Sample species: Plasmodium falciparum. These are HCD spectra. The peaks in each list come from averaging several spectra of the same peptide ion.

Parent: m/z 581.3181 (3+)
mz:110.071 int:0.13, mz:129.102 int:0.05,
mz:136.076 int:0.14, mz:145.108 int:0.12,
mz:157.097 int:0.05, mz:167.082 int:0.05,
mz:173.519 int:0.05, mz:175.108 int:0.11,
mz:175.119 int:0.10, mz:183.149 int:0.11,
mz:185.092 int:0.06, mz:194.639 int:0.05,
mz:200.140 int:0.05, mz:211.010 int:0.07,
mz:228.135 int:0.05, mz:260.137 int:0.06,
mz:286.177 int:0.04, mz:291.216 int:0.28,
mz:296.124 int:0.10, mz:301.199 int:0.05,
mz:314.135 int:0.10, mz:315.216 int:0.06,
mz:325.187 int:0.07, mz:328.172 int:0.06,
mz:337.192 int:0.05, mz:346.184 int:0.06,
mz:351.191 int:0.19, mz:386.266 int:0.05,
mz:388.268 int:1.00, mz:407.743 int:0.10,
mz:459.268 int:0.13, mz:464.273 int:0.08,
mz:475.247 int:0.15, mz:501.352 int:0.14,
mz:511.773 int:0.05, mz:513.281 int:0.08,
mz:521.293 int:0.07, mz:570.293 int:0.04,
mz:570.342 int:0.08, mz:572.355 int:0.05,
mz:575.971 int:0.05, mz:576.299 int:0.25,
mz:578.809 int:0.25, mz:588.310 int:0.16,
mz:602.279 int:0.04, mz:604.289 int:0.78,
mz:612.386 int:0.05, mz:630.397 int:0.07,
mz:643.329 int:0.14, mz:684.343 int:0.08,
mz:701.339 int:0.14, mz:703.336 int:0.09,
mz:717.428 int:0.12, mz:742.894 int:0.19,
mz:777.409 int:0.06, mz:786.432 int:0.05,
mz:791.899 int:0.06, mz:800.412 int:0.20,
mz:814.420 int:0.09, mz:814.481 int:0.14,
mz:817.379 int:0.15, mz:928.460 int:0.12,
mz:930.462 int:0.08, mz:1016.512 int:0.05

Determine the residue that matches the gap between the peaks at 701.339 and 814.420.
The spacing comes out at 113.081. That corresponds to leucine or isoleucine (L/I), residue mass 113.084.

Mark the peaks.
291.216 is y1, 388.268 is y2, 194.639 is y2^2, 501.352 is y3, 630.397 is y4, 717.428 is y5, 814.481 is y6, 407.743 is y6^2, 315.216 is b2, 475.247 is b3, 604.289 is b4, 701.339 is b5, 814.420 is b6, 612.386 is y4-H2O, 576.299 is a4, 786.432 is a6, 157.097 is int PS-CO, 167.082 is int PS-H2O, 185.092 is int PS, 200.140 is int IN-CO, 228.135 is int IN, 296.124 is int PSE-H2O, 314.135 is int PSE, 325.187 is int PIN, 145.108 is cleaved tag

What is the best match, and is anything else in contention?
[iTRAQ4plex]-VAC[Carbamidomethyl]EPINPSELPK[iTRAQ4plex] (confidence 99%)

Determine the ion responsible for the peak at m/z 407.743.
Ion: y6^2. m/z: 407.743. Corresponds to the last 6 residues (PSELPK), charge 2+.

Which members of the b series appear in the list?
b2, b3, b4, b5 and b6.